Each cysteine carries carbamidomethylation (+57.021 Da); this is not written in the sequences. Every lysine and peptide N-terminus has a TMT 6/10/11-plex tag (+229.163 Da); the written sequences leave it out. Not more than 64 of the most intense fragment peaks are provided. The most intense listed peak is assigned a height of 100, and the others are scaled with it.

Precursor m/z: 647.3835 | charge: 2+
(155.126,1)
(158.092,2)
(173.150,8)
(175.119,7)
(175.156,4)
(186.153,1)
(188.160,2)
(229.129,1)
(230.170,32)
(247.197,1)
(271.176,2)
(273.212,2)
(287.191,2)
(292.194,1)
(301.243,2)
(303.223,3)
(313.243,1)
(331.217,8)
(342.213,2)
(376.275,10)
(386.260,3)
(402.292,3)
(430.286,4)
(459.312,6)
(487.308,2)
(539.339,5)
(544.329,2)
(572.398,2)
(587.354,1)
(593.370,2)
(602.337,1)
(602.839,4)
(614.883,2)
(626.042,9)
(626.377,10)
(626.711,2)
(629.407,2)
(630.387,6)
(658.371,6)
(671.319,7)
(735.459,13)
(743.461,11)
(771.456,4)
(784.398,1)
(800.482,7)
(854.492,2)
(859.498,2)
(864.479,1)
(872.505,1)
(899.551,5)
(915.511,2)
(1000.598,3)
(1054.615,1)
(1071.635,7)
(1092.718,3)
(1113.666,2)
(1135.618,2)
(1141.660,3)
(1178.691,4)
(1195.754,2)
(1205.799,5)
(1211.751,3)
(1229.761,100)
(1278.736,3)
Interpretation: TVGGNIM[Oxidation]K, 0.90
Formula: C50[13C]8H102N12[15N]2O16S | Calculated monoisotopic mass: 1292.7528 Da | Mass error: -0.3 ppm | Matched intensity: 30% | Bonds covered: 7 of 7 | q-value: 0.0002 | Neutral mass: 1292.752 Da | Order not fixed by the main ion series: none
Labelled peaks:
230.170: tag ion
743.461: a6
376.275: y1
331.217: b1
800.482: y6-CH4SO
658.371: b5
459.312: a3
899.551: y7-CH4SO
430.286: b2
771.456: b6
402.292: a2
303.223: a1
854.492: b7-CH4SO
487.308: b3
572.398: y3-CH4SO
544.329: b4
864.479: y6

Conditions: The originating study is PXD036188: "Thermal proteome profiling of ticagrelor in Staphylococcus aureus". Organism(s): Staphylococcus aureus. Recorded for this sample: tmt mix: ticagrelor doses and temperatures (2D thermal proteome profiling). The digestion used trypsin. Source instrument: Q Exactive.